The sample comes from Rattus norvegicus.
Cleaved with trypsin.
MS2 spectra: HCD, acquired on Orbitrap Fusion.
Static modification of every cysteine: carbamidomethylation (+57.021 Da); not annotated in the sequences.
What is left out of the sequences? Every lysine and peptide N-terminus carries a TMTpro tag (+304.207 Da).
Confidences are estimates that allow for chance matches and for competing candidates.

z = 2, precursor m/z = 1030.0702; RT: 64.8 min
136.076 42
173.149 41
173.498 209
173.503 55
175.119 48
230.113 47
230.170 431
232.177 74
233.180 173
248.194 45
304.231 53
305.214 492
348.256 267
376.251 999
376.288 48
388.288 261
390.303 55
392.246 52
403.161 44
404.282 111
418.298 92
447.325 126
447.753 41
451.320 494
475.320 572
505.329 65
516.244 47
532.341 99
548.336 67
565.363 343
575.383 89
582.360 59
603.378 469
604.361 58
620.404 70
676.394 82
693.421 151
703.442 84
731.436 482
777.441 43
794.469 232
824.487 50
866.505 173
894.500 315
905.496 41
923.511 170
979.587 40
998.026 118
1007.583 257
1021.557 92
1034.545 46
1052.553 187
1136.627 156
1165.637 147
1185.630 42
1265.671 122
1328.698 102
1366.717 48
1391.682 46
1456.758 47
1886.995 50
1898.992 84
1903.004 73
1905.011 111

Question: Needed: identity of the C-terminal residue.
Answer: Lysine (K).

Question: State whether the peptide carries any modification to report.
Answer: No, none.

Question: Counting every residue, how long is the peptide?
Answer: It has 12 residues.

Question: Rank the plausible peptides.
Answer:
1. AVQQYLEETQNK (99%)

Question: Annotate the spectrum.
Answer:
136.076,immonium Y
230.113,internal TQ
305.214,tag ion
348.256,a1
376.251,b1
447.325,a2
451.320,y1
475.320,b2
548.336,y2-NH3
565.363,y2
575.383,a3
603.378,b3
676.394,y3-NH3
693.421,y3
703.442,a4
731.436,b4
777.441,y4-NH3
794.469,y4
866.505,a5
894.500,b5
905.496,y5-H2O
923.511,y5
979.587,a6
1007.583,b6
1021.557,prec-NH3^2
1034.545,y6-H2O
1052.553,y6
1136.627,b7
1165.637,y7
1265.671,b8
1328.698,y8
1366.717,b9
1456.758,y9

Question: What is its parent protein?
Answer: A-kinase anchor protein 7 isoforms delta and gamma (Akap7, Q6JP77), residues 316 to 327; it is shared, with other genes numbering 1.